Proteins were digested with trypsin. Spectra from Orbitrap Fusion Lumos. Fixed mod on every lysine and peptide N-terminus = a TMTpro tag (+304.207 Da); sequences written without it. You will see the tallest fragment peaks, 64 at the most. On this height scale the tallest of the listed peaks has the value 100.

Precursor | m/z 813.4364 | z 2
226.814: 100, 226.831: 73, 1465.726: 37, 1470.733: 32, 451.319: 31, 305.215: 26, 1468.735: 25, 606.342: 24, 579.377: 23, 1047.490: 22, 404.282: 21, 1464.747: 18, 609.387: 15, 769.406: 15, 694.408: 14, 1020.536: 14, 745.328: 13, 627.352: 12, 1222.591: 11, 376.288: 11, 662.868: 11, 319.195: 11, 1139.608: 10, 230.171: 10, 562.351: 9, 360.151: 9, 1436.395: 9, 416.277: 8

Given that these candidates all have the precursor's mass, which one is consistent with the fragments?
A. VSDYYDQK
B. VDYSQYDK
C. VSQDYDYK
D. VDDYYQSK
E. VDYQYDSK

The peptide is VSDYYDQK (A).

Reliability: 99%
Marked peaks: 451.319 is y1, 579.377 is y2, 694.408 is y3, 1020.536 is y5, 1222.591 is y7, 404.282 is b1, 606.342 is b3, 769.406 is b4, 1047.490 is b6, 562.351 is y2-NH3, 376.288 is a1, 305.215 is whole tag